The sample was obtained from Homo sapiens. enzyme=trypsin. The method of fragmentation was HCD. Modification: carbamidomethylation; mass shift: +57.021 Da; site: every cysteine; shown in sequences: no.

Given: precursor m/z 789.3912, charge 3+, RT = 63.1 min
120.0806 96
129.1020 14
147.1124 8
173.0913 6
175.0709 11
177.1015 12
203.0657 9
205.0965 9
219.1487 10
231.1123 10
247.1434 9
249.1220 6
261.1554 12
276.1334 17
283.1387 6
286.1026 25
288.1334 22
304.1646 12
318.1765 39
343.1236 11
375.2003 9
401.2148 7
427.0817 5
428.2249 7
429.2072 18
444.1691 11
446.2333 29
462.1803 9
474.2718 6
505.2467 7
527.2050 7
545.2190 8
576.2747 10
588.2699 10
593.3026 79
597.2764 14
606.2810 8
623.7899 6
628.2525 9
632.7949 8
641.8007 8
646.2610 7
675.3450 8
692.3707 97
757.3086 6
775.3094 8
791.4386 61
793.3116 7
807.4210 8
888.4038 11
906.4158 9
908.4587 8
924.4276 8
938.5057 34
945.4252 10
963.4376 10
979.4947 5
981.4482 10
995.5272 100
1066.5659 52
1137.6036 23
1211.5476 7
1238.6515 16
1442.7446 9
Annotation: {"147.1124": "y1", "261.1554": "y2", "318.1765": "y3", "446.2333": "y4", "593.3026": "y5", "692.3707": "y6", "791.4386": "y7", "938.5057": "y8", "995.5272": "y9", "1066.5659": "y10", "1137.6036": "y11", "1238.6515": "y12", "1442.7446": "y14", "203.0657": "b2", "462.1803": "b5", "924.4276": "b9", "981.4482": "b10", "129.1020": "y1-H2O", "428.2249": "y4-H2O", "429.2072": "y4-NH3", "576.2747": "y5-NH3", "675.3450": "y6-NH3", "286.1026": "b3-H2O", "343.1236": "b4-H2O", "444.1691": "b5-H2O", "545.2190": "b6-H2O", "646.2610": "b7-H2O", "906.4158": "b9-H2O", "963.4376": "b10-H2O", "1211.5476": "b12-H2O", "175.0709": "a2", "173.0913": "internal-TA", "177.1015": "internal-GF-CO", "205.0965": "internal-GF", "219.1487": "internal-FV-CO", "231.1123": "internal-TF-H2O", "247.1434": "internal-FV", "249.1220": "internal-TF", "276.1334": "internal-FQ", "304.1646": "internal-GFV", "375.2003": "internal-VFQ", "474.2718": "internal-VVFQ", "120.0806": "imm F"}
Suggested sequence: DSTGTTTFLGFTAAGFVVFQGNK [99%]
Molecular formula: C108H160N26O34; Monoisotopic mass: 2365.1590 Da; Explained intensity: 84%; From protein: FERM domain-containing protein 3 (FRMD3, A2A2Y4); Protein positions: 229-251; Species: Homo sapiens; Residues the ladder does not order: D1-S2, T3-T5, T6-L9